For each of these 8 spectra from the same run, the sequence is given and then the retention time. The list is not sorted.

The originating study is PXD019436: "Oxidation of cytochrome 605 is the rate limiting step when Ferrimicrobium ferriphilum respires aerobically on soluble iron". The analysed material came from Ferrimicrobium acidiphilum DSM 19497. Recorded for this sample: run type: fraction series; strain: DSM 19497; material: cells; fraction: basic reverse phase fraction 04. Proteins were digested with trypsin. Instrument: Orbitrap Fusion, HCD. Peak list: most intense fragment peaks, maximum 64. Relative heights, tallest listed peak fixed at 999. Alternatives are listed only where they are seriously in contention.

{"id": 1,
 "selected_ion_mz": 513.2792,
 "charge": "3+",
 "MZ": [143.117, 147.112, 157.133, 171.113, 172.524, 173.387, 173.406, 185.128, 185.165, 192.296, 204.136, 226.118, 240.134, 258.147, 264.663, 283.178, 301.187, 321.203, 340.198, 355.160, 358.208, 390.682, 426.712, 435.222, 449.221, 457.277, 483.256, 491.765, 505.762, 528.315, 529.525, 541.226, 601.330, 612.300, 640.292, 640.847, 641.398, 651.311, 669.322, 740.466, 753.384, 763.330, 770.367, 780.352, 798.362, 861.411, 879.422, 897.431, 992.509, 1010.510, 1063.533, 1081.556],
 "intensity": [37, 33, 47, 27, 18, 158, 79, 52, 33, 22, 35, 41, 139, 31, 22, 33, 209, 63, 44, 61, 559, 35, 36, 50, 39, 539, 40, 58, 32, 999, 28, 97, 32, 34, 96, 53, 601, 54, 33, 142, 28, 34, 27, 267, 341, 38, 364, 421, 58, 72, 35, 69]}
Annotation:
  147.11 y1 +K
  204.14 y2 +G
  301.19 y3 +P
  358.21 y4 +G
  457.28 y5 +V
  528.32 y6 +A
  264.66 y6^2+
  641.40 y7 +L
  321.20 y7^2+
  740.47 y8 +V
  640.85 y13^2+
  258.15 b2 +EK
  483.26 b4 +PQ
  612.30 b5 +Q[+0.9840]
  669.32 b6 +G
  798.36 b7 +Q[+0.9840]
  897.43 b8 +V
  449.22 b8^2+
  1010.51 b9 +L
  505.76 b9^2+
  1081.56 b10 +A
  283.18 y3-H2O
  340.20 y4-H2O
  240.13 b2-H2O
  651.31 b6-H2O
  780.35 b7-H2O
  390.68 b7-H2O^2+
  879.42 b8-H2O
  992.51 b9-H2O
  1063.53 b10-H2O
  770.37 a7
  143.12 int(AV-CO)
  157.13 int(LA-CO)
  171.11 int(AV)
  185.13 int(LA)
  226.12 int(PQ)
  355.16 int(PQQ[+0.9840])
  541.23 int(PQQ[+0.9840]GQ[+0.9840])
  640.29 int(PQQ[+0.9840]GQ[+0.9840]V)
Call: EKPQQ[+0.9840]GQ[+0.9840]VLAVGPGK
Assignment confidence: 90%
Next best: EKPQ[+0.9840]QGQ[+0.9840]VLAVGPGK 5%
Recorded at 24.0 min

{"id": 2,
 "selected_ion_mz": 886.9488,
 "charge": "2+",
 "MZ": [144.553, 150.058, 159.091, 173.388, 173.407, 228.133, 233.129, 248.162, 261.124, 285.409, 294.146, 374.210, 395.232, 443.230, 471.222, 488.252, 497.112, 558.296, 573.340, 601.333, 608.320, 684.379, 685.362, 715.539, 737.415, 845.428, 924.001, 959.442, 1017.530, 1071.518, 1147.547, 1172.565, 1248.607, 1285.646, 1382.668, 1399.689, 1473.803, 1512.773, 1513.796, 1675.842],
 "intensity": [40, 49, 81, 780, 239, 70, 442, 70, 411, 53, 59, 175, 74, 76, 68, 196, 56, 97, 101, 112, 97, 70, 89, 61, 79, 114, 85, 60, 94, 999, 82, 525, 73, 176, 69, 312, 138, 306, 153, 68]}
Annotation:
  248.16 y2 +TK
  395.23 y3 +F
  558.30 y4 +Y
  845.43 y6 +TW
  1071.52 y8 +PE
  1172.57 y9 +T
  1285.65 y10 +L
  1399.69 y11 +N
  1512.77 y12 +L
  1675.84 y13 +Y
  261.12 b2 +PY
  374.21 b3 +L
  488.25 b4 +N
  601.33 b5 +L
  1382.67 y11-NH3
  471.22 b4-NH3
  684.38 b6-H2O
  685.36 b6-NH3
  233.13 a2
  573.34 a5
  228.13 int(LN)
  159.09 W immonium
Call: PYLNLTPETWYFTK
Assignment confidence: 99%
Next best: none
Recorded at 43.4 min

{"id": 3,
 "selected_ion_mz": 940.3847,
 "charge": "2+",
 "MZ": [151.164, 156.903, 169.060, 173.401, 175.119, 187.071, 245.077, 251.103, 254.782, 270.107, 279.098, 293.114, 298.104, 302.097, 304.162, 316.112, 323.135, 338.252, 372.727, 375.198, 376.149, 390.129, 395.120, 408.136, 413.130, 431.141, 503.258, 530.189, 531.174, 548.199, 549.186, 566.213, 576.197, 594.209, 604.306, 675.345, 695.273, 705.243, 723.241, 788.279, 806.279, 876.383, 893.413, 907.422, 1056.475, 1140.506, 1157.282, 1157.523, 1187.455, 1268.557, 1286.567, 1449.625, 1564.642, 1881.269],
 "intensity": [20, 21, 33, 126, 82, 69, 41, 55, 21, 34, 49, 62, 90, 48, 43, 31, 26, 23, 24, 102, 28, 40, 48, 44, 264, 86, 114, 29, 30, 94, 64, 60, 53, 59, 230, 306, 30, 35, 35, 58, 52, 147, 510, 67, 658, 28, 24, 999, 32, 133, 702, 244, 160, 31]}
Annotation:
  175.12 y1 +R
  304.16 y2 +E
  375.20 y3 +A
  503.26 y4 +Q
  604.31 y5 +T
  675.35 y6 +A
  893.41 y7 +W[+31.9898]
  1056.48 y8 +Y
  1157.52 y9 +T
  1286.57 y10 +E
  1449.63 y11 +Y
  1564.64 y12 +D
  187.07 b2 +EG
  316.11 b3 +E
  431.14 b4 +D
  594.21 b5 +Y
  723.24 b6 +E
  876.38 y7-NH3
  1140.51 y9-NH3
  1268.56 y10-H2O
  169.06 b2-H2O
  298.10 b3-H2O
  413.13 b4-H2O
  576.20 b5-H2O
  705.24 b6-H2O
  806.28 b7-H2O
  566.21 a5
  245.08 int(ED)
  251.10 int(DY-CO)
  279.10 int(DY)
  293.11 int(YE)
  302.10 int(GED)
Call: EGEDYETYW[+31.9898]ATQAER
Assignment confidence: 90%
Next best: none
Recorded at 30.5 min

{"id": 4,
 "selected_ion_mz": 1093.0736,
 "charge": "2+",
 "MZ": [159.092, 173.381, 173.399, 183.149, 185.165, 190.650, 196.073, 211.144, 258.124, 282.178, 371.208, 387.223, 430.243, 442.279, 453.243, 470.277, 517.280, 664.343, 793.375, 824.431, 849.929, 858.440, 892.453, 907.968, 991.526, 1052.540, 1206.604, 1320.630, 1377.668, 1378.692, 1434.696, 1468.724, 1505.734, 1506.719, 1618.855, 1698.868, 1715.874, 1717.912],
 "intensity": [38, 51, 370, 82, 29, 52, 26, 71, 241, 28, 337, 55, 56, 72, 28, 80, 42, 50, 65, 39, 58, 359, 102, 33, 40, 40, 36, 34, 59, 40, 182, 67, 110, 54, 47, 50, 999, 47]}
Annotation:
  430.24 y4
  517.28 y5 +S
  664.34 y6 +F
  892.45 y8 +VE
  991.53 y9 +V
  1206.60 y11 +SQ
  1377.67 y13 +GN
  1434.70 y14 +G
  1505.73 y15 +A
  1715.87 y17 +PL
  858.44 y17^2+
  907.97 y18^2+ +V
  258.12 b2 +WA
  371.21 b3 +L
  470.28 b4 +V
  849.93 y17-NH3^2+
  442.28 a4
  183.15 int(PL-CO)
  211.14 int(PL)
  159.09 W immonium
Call: WALVPLAGGNSQVVEFSPTGR
Assignment confidence: 99%
Next best: none
Recorded at 42.9 min

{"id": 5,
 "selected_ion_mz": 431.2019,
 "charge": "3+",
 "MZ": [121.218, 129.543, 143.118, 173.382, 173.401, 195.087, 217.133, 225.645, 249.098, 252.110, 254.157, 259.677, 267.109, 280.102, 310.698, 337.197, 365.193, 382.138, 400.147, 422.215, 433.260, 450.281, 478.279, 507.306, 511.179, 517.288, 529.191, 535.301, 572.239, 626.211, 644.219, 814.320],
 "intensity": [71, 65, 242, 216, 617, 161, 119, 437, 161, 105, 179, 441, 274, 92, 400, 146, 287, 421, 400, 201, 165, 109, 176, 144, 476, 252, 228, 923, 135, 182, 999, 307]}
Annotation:
  400.15 y3 +HED
  529.19 y4 +E
  644.22 y5 +D
  814.32 y7 +GL
  365.19 b4
  478.28 b5 +I
  535.30 b6 +G
  382.14 y3-H2O
  511.18 y4-H2O
  626.21 y5-H2O
  517.29 b6-H2O
  143.12 a2
  337.20 a4
  507.31 a6
  195.09 int(GH)
  249.10 int(EH-H2O)
  252.11 int(GHG)
  267.11 int(EH)
Call: LGHGIGLDEHED
Assignment confidence: 99%
Next best: none
Recorded at 24.1 min

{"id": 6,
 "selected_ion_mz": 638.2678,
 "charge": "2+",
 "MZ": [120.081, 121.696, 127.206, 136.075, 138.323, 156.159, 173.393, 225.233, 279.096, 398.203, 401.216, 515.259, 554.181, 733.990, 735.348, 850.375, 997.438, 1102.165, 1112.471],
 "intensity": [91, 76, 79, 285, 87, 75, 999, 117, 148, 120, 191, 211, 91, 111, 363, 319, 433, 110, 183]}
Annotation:
  401.22 y3 +PQ[+0.9840]R
  515.26 y4 +N
  735.35 y6 +GY
  850.38 y7 +D
  997.44 y8 +F
  1112.47 y9 +D
  279.10 b2 +YD
  120.08 F immonium
  136.08 Y immonium
Call: YDFDGYNPQ[+0.9840]R
Assignment confidence: 95%
Next best: none
Recorded at 30.4 min

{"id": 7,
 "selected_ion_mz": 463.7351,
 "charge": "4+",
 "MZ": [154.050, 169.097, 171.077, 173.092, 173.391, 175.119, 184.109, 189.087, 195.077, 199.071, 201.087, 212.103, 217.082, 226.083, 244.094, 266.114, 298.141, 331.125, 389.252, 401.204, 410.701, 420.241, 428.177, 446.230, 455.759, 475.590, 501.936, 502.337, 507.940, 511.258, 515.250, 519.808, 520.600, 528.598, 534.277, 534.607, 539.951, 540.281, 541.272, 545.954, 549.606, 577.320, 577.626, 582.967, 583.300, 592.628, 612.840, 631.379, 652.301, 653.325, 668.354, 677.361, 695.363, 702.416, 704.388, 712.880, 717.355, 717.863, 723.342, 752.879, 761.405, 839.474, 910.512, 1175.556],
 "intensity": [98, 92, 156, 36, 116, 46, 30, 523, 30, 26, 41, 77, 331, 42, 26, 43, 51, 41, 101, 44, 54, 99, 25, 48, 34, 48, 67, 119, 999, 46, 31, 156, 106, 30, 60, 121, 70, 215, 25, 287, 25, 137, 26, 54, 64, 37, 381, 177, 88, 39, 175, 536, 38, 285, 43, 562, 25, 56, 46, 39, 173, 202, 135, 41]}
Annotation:
  175.12 y1 +R
  389.25 y3 +TL
  502.34 y4 +I
  631.38 y5 +E
  702.42 y6 +A
  839.47 y7 +H
  420.24 y7^2+
  910.51 y8 +A
  455.76 y8^2+
  519.81 y9^2+ +K
  577.32 y10^2+ +D
  612.84 y11^2+ +A
  677.36 y12^2+ +Q[+0.9840]
  712.88 y13^2+ +A
  475.59 y13^3+
  761.41 y14^2+ +P
  507.94 y14^3+
  545.95 y15^3+ +N
  217.08 b2 +SQ[+0.9840]
  331.13 b3 +N
  428.18 b4 +P
  668.35 y12-H2O^2+
  199.07 b2-H2O
  723.34 b14-H2O^2+
  189.09 a2
  169.10 int(PA)
  173.09 int(AQ[+0.9840]-CO)
  184.11 int(NP-CO)
  201.09 int(AQ[+0.9840])
  212.10 int(NP)
  244.09 int(Q[+0.9840]N)
  298.14 int(PAQ[+0.9840])
Call: SQ[+0.9840]NPAQ[+0.9840]ADKAHAEITLR
Assignment confidence: 95%
Next best: none
Recorded at 23.5 min

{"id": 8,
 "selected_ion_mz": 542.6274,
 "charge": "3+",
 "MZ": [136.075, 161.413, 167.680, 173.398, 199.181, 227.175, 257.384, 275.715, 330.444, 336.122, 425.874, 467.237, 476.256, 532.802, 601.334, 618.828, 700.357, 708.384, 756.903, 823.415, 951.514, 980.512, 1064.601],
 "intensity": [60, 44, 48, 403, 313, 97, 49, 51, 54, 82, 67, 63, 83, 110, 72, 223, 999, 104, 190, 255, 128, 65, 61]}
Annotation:
  708.38 y5
  823.42 y6 +D
  951.51 y7 +K
  476.26 y7^2+
  1064.60 y8 +L
  532.80 y8^2+
  618.83 y10^2+ +GD
  700.36 y11^2+ +Y
  756.90 y12^2+ +L
  227.18 b2 +LL
  199.18 a2
  336.12 int(YGD)
  136.08 Y immonium
Call: LLYGDLKDWYLAR
Assignment confidence: 99%
Next best: none
Recorded at 39.8 min